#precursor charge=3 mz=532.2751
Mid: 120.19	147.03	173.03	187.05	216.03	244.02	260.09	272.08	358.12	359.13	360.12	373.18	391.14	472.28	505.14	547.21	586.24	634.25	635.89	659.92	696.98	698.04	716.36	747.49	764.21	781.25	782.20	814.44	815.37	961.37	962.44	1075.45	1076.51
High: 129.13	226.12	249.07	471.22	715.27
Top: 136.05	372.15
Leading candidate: YINENFVEDVPKK
How sure: secure
PTMs: none; Elemental formula: C73H111N17O23; Backbone bonds with an ion: 10 of 12; Protein: Arachidonate 12-lipoxygenase, 12R type S homeolog (alox12b.S, Q5FWK8); Precursor neutral mass: 1593.803 Da; Order not fixed by the main ion series: Y1-I2, P11-K12
Annotation: 136.05 is imm Y | 147.03 is y1 | 249.07 is a2 | 272.08 is y7 3+ | 358.12 is y6 2+ | 372.15 is y3 | 373.18 is y3 isotope | 391.14 is b3 | 471.22 is y4 | 472.28 is y4 isotope | 505.14 is b8 2+ | 586.24 is y5 | 634.25 is b5 | 659.92 is y11 2+ | 715.27 is y6 | 764.21 is b6-NH3 | 781.25 is b6 | 782.20 is b6 isotope | 814.44 is y7 | 815.37 is y7 isotope | 961.37 is y8 | 1075.45 is y9 | 1076.51 is y9 isotope

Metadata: Organism of origin: Xenopus laevis. The study asks why the histone variant H3.3, and in particular its serine 31, is required for Xenopus gastrulation. Biotinylated H3.3 N-terminal tail peptides (wild type, S31A, phospho-mimic S31D) were used as baits in pull-downs from interphase or mitotic Xenopus egg extracts to identify proteins attracted or repelled by the S31 change. Recorded for this sample: material: egg extract; extract: biotinylated H3.3 N-terminal tail peptide pull-down, streptavidin beads. Digestion enzyme: trypsin. The instrument in this experiment was Orbitrap Fusion; ions were fragmented by HCD. MS2 resolution: low (0.5 m/z tolerance).